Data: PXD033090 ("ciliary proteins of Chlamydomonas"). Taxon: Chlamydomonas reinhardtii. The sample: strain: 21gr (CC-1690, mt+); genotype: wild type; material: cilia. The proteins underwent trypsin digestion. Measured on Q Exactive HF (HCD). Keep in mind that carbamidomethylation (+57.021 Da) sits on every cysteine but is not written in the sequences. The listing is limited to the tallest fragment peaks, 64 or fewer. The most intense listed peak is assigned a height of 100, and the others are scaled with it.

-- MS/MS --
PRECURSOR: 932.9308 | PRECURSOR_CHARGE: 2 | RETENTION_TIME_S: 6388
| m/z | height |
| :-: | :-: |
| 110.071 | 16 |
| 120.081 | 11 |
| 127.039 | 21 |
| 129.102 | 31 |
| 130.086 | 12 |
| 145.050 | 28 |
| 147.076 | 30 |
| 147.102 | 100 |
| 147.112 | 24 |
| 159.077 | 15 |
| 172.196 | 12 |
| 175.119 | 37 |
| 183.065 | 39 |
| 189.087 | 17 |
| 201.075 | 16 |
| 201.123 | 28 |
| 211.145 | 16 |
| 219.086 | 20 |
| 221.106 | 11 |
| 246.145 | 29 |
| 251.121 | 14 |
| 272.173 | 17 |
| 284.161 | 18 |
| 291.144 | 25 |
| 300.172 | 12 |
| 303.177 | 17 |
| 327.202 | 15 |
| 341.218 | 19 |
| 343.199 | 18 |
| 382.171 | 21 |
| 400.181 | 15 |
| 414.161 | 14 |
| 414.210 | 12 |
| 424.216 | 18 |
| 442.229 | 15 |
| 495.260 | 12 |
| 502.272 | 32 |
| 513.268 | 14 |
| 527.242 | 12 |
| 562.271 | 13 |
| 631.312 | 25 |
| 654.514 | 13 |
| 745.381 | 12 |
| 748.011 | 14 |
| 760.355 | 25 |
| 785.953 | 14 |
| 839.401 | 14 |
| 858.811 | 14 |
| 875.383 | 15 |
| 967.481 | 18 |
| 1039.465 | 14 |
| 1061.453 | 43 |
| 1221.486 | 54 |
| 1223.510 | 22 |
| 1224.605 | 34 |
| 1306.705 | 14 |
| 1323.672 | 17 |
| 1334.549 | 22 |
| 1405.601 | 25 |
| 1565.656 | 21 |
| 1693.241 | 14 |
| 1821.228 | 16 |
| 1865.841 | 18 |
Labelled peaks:
175.119 y_1
189.087 b_2
284.161 b_3-H2O
303.177 y_2
343.199 int ISAA
414.210 y_3-NH3
442.229 b_5-H2O
502.272 y_4
513.268 b_6-H2O
631.312 y_5
760.355 y_6
875.383 y_7
1061.453 y_8
1221.486 y_9
1405.601 y_11
Best hit: STISAALCWDEEAQQR
Probability correct: 99%
Lower-ranked matches: none found
Mods: only the fixed ones
Precursor mass error: +2.6 ppm
Intensity explained: 28%
Cleavages seen: 10 of 15
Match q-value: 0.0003
From protein: Nephrocystin 3-like N-terminal domain-containing protein (CHLRE_12g512750v5, A0A2K3D2H6)
Location: 750-765
Species: Chlamydomonas reinhardtii
Neutral mass: 1863.847 Da
Stretches of unproven order: S1-T2, I3-A5, A6-L7, A13-Q14